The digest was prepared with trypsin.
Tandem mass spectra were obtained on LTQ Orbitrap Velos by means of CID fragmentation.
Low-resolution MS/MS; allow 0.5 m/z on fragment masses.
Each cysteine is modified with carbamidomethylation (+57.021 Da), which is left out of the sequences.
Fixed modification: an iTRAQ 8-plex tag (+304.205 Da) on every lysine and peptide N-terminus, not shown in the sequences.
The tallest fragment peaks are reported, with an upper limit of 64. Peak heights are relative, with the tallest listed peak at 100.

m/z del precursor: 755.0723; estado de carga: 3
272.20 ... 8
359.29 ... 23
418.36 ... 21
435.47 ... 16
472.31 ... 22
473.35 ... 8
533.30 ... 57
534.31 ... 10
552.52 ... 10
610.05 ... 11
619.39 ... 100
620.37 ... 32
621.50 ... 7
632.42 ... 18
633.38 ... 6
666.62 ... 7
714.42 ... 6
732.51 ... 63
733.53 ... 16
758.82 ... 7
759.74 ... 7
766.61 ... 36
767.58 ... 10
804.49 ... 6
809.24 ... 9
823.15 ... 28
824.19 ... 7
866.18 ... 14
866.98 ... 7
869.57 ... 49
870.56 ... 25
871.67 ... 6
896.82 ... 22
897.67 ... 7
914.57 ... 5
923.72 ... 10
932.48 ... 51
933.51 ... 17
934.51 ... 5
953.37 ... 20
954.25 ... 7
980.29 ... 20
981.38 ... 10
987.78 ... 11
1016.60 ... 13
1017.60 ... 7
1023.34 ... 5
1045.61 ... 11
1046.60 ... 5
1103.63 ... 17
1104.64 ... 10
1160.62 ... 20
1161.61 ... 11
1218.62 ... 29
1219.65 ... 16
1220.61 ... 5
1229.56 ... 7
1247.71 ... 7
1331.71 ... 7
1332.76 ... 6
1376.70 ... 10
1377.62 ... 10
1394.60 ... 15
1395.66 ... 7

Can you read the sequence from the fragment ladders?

Charge 3+ and m/z 755.0723 put the neutral mass of the precursor at 2262.195 Da.

Take water plus a proton (19.018) as the start and read the y series from the C-terminus:
y2 272.20: +253.18 = possibly P + R (order not shown)
y3 359.29: +87.09 = S
y4 472.31: +113.02 = L/I
y5 619.39: +147.08 = F
y6 732.51: +113.12 = L/I
y7 869.57: +137.06 = H
y8 1016.60: +147.03 = F
y9 1103.63: +87.03 = S
y10 1218.62: +114.99 = D
y11 1331.71: +113.09 = L/I
Subtracting the last y ion from MH+: 931.49 = an open gap

b series, N-terminal end first, starting from the mass of a proton (1.007):
b1 418.36: +417.35 = L/I with the terminal +304.21
b2 533.30: +114.94 = D
b3 632.42: +99.12 = V
b5 804.49: +172.07 = possibly A + T, or D + G (order not shown)
b6 932.48: +127.99 = Q
b7 1045.61: +113.13 = L/I
b8 1160.62: +115.01 = D
b9 1247.71: +87.09 = S
b10 1394.60: +146.89 = F

Together the steps give LDV[172.07]QLDSFHLFLS[253.18], with each open stretch written as its mass. Leu and Ile weigh the same, so both are written L.

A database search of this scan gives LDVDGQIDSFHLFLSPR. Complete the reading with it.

172.07: DG, 172.048 by calculation
253.18: PR, 253.154 by calculation
Total: 2262.195 Da calculated, 2262.195 Da from the precursor.

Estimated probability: 99%
Fragment assignments: 272.20 (y2+) | 359.29 (y3+) | 472.31 (y4+) | 619.39 (y5+) | 732.51 (y6+) | 869.57 (y7+) | 435.47 (y7++) | 1016.60 (y8+) | 1103.63 (y9+) | 552.52 (y9++) | 1218.62 (y10+) | 610.05 (y10++) | 1331.71 (y11+) | 666.62 (y11++) | 758.82 (y13++) | 866.18 (y15++) | 923.72 (y16++) | 418.36 (b1+) | 533.30 (b2+) | 632.42 (b3+) | 804.49 (b5+) | 932.48 (b6+) | 1045.61 (b7+) | 1160.62 (b8+) | 1247.71 (b9+) | 1394.60 (b10+) | 766.61 (b11++) | 823.15 (b12++) | 896.82 (b13++) | 953.37 (b14++) | 714.42 (y6-H2O+) | 1229.56 (b9-H2O+) | 1376.70 (b10-H2O+) | 987.78 (b15-H2O++) | 473.35 (y4+ iso1) | 534.31 (b2+ iso1) | 620.37 (y5+ iso1) | 633.38 (b3+ iso1) | 733.53 (y6+ iso1) | 870.56 (y7+ iso1) | 933.51 (b6+ iso1) | 1046.60 (b7+ iso1) | 1104.64 (y9+ iso1) | 1161.61 (b8+ iso1) | 1219.65 (y10+ iso1) | 1332.76 (y11+ iso1) | 1395.66 (b10+ iso1)